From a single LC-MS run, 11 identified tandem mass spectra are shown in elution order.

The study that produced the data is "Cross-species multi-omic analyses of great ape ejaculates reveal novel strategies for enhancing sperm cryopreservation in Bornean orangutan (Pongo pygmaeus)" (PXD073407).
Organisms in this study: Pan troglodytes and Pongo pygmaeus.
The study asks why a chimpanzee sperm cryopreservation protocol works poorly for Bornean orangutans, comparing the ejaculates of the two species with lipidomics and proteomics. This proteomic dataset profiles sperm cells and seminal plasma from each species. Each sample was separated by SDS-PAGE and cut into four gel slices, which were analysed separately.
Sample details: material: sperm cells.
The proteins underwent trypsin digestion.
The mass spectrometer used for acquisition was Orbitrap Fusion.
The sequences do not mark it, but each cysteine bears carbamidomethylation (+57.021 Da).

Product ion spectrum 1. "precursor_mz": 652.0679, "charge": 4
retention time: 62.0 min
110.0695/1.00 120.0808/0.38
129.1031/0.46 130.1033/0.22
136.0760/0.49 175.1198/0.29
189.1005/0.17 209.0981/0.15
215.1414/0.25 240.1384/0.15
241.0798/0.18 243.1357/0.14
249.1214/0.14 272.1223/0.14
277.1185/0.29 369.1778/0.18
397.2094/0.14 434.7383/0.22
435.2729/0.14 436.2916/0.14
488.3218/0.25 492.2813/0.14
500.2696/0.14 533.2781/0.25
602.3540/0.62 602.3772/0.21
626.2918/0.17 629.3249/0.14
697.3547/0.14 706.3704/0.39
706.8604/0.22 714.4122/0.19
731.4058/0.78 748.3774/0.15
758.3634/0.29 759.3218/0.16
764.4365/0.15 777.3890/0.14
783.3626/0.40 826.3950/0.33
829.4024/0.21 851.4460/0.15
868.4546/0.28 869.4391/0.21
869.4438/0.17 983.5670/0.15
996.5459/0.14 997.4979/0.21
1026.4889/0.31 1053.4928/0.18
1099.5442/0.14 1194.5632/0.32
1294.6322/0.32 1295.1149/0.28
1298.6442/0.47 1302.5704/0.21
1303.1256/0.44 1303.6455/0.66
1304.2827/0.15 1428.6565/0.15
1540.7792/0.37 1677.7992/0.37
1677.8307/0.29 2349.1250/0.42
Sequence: KEELEEVAHELAETEHENTVLR
Probability: 99%
Competing matches: none
Formula: C110H177N31O42
Explained intensity: 44%
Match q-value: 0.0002
Residues whose order the peaks leave open: E2-L4, V7-A8, A12-T14, T19-L21
Annotated peaks: y1 +R = 175.1198 | y4 +TVL = 488.3218 | y5 +N = 602.3540 | y6 +E = 731.4058 | y7 +H = 868.4546 | y7++ = 434.7383 | y8 +E = 997.4979 | y11 +AET = 1298.6442 | y12++ +L = 706.3704 | y13 +E = 1540.7792 | y14 +H = 1677.8307 | y18++ = 1053.4928 | y21+++ +EEL = 826.3950 | b4 = 500.2696 | b5 +E = 629.3249 | b6 +E = 758.3634 | b10 = 1194.5632 | y7-NH3 = 851.4460 | y12-H2O++ = 697.3547 | b2-H2O = 240.1384 | b3-H2O = 369.1778 | internal EL-CO = 215.1414 | internal EL = 243.1357 | Imm-H = 110.0695

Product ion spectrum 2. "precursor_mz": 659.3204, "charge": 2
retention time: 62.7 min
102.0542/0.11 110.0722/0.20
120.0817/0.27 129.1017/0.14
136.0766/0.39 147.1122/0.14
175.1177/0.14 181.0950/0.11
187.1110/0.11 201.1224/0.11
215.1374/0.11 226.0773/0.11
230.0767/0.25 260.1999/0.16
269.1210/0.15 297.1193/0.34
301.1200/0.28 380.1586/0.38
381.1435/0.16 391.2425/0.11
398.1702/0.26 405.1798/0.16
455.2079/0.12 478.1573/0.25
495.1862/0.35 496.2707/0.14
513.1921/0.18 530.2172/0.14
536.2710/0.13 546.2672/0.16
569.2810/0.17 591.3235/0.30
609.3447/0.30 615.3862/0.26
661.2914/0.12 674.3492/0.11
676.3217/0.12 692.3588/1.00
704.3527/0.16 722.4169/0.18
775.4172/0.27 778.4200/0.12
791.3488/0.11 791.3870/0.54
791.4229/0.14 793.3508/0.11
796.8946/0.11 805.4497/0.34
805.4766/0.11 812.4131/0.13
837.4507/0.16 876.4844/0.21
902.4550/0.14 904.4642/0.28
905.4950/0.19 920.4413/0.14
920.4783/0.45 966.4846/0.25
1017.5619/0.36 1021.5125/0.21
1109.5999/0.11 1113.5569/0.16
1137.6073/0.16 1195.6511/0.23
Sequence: (pyro)-QNATDITEAMLK
Probability: 90%
Competing matches: none
Formula: C55H92N14O21S
Explained intensity: 38%
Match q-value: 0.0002
Residues whose order the peaks leave open: Q1-A3, E8-A9
Annotated peaks: y1 +K = 147.1122 | y2 +L = 260.1999 | y3 +M = 391.2425 | y5 +EA = 591.3235 | y6 +T = 692.3588 | y7 +I = 805.4497 | y8 +D = 920.4783 | y9 +T = 1021.5125 | b3 +(pyro)-QNA = 297.1193 | b4 +T = 398.1702 | b5 +D = 513.1921 | y1-H2O = 129.1017 | y6-H2O = 674.3492 | y8-H2O = 902.4550 | b4-H2O = 380.1586 | b4-NH3 = 381.1435 | b5-H2O = 495.1862 | a3 = 269.1210 | Imm-E = 102.0542

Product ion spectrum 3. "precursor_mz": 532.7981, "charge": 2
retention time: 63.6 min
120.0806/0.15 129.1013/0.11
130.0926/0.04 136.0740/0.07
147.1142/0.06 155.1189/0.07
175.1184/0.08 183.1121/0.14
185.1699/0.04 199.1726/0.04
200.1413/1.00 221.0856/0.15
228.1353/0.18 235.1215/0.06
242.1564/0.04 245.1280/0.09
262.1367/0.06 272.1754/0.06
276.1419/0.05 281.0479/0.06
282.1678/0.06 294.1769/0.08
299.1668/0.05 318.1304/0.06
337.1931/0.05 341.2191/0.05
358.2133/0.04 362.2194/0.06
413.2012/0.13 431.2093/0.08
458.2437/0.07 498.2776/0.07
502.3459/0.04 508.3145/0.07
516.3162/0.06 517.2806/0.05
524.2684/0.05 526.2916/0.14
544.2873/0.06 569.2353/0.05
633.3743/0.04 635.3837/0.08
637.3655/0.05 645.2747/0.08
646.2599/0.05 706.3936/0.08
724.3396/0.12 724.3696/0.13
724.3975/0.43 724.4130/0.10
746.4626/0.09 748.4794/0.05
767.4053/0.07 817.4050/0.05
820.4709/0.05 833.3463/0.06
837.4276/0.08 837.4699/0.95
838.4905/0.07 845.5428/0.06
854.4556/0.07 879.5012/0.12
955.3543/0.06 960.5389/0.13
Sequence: NLLSETIFK
Probability: 99%
Competing matches: none
Formula: C49H81N11O15
Explained intensity: 46%
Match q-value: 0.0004
Organism: Pan troglodytes
Residues whose order the peaks leave open: N1-L2, T6-I7
Annotated peaks: y1 +K = 147.1142 | y2 +F = 294.1769 | y4 +TI = 508.3145 | y5 +E = 637.3655 | y6 +S = 724.3975 | y7 +L = 837.4699 | b2 +NL = 228.1353 | b3 +L = 341.2191 | y1-H2O = 129.1013 | a2 = 200.1413 | internal SET = 318.1304 | Imm-F = 120.0806

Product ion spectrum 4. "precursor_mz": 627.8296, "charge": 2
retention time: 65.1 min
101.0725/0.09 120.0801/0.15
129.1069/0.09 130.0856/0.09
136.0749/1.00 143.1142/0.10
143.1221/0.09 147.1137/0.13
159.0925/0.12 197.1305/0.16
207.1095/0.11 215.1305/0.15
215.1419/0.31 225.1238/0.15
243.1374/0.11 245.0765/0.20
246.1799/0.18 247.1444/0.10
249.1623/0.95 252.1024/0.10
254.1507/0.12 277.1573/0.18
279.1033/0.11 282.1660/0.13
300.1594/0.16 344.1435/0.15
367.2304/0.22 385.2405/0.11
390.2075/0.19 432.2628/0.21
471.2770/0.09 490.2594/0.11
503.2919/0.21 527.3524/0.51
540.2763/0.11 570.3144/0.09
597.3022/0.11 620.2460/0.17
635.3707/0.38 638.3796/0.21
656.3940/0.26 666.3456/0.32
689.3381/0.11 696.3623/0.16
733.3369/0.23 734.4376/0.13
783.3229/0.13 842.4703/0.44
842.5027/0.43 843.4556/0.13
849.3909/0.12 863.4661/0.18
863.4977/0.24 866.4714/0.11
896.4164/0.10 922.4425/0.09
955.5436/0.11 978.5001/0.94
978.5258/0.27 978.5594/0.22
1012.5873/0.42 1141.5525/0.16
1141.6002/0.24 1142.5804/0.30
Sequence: IYDEVFELVK
Probability: 99%
Competing matches: none
Formula: C60H91N11O18
Explained intensity: 31%
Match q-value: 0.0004
Residues whose order the peaks leave open: F6-E7
Annotated peaks: y1 +K = 147.1137 | y2 +V = 246.1799 | y5 +FEL = 635.3707 | y6 +V = 734.4376 | y7 +E = 863.4977 | y8 +D = 978.5258 | y9 +Y = 1141.6002 | b2 +IY = 277.1573 | b7 = 896.4164 | y1-NH3 = 130.0856 | y4-NH3 = 471.2770 | a2 = 249.1623 | internal FEL = 390.2075 | Imm-F = 120.0801 | Imm-Y = 136.0749

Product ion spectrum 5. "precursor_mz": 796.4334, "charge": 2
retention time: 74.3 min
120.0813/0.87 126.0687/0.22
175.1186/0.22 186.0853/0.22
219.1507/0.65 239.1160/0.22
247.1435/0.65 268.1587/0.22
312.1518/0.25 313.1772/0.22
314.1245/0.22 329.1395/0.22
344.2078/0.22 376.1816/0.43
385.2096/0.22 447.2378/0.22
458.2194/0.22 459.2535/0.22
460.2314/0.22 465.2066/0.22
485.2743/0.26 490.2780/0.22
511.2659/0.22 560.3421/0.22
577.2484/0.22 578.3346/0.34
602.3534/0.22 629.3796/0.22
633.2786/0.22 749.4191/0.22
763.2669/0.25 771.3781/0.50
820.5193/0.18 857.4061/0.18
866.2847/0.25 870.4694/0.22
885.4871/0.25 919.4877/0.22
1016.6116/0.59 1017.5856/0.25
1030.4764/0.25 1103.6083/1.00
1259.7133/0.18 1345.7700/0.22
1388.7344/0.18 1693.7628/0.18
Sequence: FVELSPGLFLQDVK
Probability: 90%
Competing matches: none
Formula: C76H118N16O21
Explained intensity: 30%
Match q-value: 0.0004
Residues whose order the peaks leave open: F1-V2, L4-L8, Q11-K14
Annotated peaks: y5 = 602.3534 | y6 +F = 749.4191 | b2 +FV = 247.1435 | b3 +E = 376.1816 | b10 = 1103.6083 | a2 = 219.1507 | Imm-F = 120.0813

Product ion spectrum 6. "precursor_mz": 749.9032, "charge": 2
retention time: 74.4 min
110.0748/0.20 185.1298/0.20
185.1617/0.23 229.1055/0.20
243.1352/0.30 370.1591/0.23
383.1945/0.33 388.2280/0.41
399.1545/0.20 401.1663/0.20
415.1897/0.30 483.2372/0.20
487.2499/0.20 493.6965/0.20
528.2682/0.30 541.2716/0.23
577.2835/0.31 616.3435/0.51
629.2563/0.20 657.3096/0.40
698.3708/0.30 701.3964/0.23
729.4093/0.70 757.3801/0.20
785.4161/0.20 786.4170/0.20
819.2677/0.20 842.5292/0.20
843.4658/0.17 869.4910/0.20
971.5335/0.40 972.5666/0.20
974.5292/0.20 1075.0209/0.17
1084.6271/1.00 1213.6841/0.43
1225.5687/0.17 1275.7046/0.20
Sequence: GDLELEIIVLNDR
Probability: 90%
Competing matches: none
Formula: C65H111N17O23
Explained intensity: 27%
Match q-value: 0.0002
Residues whose order the peaks leave open: G1-L3, V9-R13
Annotated peaks: y5 = 616.3435 | y9 = 1084.6271 | y10 +E = 1213.6841 | b4 = 415.1897 | b5 +L = 528.2682 | b6 +E = 657.3096

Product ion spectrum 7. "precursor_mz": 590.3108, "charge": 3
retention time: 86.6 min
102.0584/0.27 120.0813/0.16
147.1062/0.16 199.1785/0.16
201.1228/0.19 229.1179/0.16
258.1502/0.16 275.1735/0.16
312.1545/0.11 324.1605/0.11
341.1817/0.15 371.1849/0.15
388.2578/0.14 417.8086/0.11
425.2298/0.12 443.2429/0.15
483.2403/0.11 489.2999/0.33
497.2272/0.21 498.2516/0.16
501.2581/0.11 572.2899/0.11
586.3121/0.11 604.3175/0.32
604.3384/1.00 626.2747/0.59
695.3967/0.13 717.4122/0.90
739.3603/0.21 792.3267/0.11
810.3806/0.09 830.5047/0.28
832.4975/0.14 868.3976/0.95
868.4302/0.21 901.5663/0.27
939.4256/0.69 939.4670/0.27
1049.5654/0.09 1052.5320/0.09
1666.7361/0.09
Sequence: DPGVQELEALIDTIQK
Probability: 98%
Competing matches: none
Formula: C77H129N19O28
Explained intensity: 60%
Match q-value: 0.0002
Residues whose order the peaks leave open: D1-Q5, Q15-K16
Annotated peaks: y2 +QK = 275.1735 | y3 +I = 388.2578 | y4 +T = 489.2999 | y5 +D = 604.3384 | y6 +I = 717.4122 | y7 +L = 830.5047 | b5 = 497.2272 | b6 +E = 626.2747 | b7 +L = 739.3603 | b8 +E = 868.3976 | b9 +A = 939.4256 | b10 +L = 1052.5320 | y5-H2O = 586.3121 | internal ID-CO = 201.1228 | internal ID = 229.1179

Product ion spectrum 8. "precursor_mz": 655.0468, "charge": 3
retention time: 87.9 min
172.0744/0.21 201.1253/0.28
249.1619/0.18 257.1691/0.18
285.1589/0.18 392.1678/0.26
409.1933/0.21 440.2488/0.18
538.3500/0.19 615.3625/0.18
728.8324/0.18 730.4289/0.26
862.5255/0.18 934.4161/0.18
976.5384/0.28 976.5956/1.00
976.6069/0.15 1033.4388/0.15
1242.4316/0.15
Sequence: NGIIVYLDVPLLDLIHR
Probability: 90%
Competing matches: none
Formula: C92H151N23O24
Explained intensity: 38%
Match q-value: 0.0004
Organism: Pan troglodytes
Residues whose order the peaks leave open: N1-G2, I4-V9, P10-D13, L14-R17
Annotated peaks: y4 = 538.3500 | y8 = 976.5956 | b2 +NG = 172.0744 | b3 +I = 285.1589 | y7-NH3 = 862.5255

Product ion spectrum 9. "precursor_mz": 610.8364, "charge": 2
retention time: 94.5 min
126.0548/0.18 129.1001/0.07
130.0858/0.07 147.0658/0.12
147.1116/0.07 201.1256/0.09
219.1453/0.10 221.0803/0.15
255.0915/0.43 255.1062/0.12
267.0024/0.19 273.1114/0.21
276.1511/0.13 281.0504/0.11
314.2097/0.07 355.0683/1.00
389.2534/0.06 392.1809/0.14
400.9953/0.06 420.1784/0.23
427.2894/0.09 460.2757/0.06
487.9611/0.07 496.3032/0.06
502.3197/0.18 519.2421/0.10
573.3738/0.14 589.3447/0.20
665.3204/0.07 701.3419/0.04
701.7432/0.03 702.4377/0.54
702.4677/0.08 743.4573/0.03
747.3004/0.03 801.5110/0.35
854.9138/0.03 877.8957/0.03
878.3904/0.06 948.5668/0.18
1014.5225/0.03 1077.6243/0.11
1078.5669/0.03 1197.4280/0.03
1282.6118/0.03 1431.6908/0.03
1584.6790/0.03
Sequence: (ac)-TEFVLSLLEK
Probability: 99%
Competing matches: none
Formula: C57H93N11O18
Explained intensity: 50%
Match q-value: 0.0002
Organism: Pan troglodytes
Residues whose order the peaks leave open: none
Annotated peaks: y1 +K = 147.1116 | y2 +E = 276.1511 | y4 +LL = 502.3197 | y5 +S = 589.3447 | y6 +L = 702.4377 | y7 +V = 801.5110 | y8 +F = 948.5668 | y9 +E = 1077.6243 | b2 +(ac)-TE = 273.1114 | b3 +F = 420.1784 | b4 +V = 519.2421 | y1-H2O = 129.1001 | y1-NH3 = 130.0858 | b2-H2O = 255.0915 | b6-H2O = 701.3419 | a3 = 392.1809 | internal LSLL = 427.2894

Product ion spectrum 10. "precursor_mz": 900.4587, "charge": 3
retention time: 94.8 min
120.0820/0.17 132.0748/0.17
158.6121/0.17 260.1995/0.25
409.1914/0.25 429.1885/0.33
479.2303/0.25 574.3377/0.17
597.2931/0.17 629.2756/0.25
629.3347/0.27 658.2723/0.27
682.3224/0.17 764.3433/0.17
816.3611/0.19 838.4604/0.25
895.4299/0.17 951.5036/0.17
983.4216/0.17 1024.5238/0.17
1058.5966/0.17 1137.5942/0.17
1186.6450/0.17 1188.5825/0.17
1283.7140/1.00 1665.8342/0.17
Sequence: NQWSIIGEFNNLPQEELLQWIK
Probability: 90%
Competing matches: none
Formula: C125H187N31O36
Explained intensity: 40%
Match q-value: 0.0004
Residues whose order the peaks leave open: N1-W3, S4-L12, E15-L18, Q19-W20, I21-K22
Annotated peaks: y2 +IK = 260.1995 | y4 +QW = 574.3377 | y8 = 1058.5966 | y9 +Q = 1186.6450 | y10 +P = 1283.7140 | b3 +NQW = 429.1885 | internal PQEEL = 597.2931 | Imm-F = 120.0820

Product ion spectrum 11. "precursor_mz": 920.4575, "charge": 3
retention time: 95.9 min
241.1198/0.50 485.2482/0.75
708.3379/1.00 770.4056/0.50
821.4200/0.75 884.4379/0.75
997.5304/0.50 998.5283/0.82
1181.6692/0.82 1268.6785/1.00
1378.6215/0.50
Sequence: DENLHVLNEDQALSALINWVYFR
Probability: 90%
Competing matches: none
Formula: C125H187N33O38
Explained intensity: 83%
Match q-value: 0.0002
Organism: Pan troglodytes
Residues whose order the peaks leave open: D1-V6, N8-A12, A15-L16, W19-V20, Y21-R23
Annotated peaks: y3 +YFR = 485.2482 | y5 +WV = 770.4056 | y6 +N = 884.4379 | y7 +I = 997.5304 | y9 +AL = 1181.6692 | y10 +S = 1268.6785 | b6 = 708.3379 | b7 +L = 821.4200 | b12 = 1378.6215